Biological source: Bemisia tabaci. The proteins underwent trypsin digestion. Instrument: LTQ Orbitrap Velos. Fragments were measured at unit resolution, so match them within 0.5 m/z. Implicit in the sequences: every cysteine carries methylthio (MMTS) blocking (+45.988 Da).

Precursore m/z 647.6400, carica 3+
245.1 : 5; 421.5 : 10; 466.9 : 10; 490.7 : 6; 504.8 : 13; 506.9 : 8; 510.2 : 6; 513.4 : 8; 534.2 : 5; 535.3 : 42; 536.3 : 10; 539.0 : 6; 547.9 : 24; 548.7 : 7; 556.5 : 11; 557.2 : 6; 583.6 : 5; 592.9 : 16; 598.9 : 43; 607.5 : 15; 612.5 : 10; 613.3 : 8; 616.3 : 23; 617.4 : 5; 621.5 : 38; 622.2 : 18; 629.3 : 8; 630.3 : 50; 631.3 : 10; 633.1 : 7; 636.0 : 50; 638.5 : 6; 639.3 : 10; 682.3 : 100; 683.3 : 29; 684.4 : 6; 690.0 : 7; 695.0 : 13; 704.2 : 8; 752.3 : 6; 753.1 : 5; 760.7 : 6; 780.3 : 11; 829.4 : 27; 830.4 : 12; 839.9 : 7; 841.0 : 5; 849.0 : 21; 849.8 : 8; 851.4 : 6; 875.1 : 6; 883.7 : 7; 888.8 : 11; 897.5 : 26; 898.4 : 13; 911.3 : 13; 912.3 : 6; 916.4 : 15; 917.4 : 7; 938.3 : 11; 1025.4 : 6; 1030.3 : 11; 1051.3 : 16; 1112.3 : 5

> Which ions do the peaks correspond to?
b2 245.1, y8-H2O 2+ 506.9, b8 2+ 513.4, y4 535.3, y4 iso1 536.3, b9-H2O 2+ 547.9, y14 3+ 598.9, b10 2+ 630.3, y5 682.3, y5 iso1 683.3, b12 2+ 760.7, b6 780.3, y6 829.4, y6 iso1 830.4, y13-H2O 2+ 839.9, y13 2+ 849.0, y14 2+ 897.5, b7 911.3, b7 iso1 912.3, y7 916.4, y7 iso1 917.4, b8 1025.4, b9 1112.3

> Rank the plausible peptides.
- FPDKEYMNSFFNFVR [0.99]

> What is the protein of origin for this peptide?
Vitellogenin (V9HZ08), residues 766 to 780 (not unique: other genes encoding it, 3).

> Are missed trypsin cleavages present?
1, on the C-terminal side of K4.

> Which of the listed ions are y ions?
y4, y5, y6, y7, y13 and y14.

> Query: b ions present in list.
b2, b6, b7, b8, b9, b10 and b12.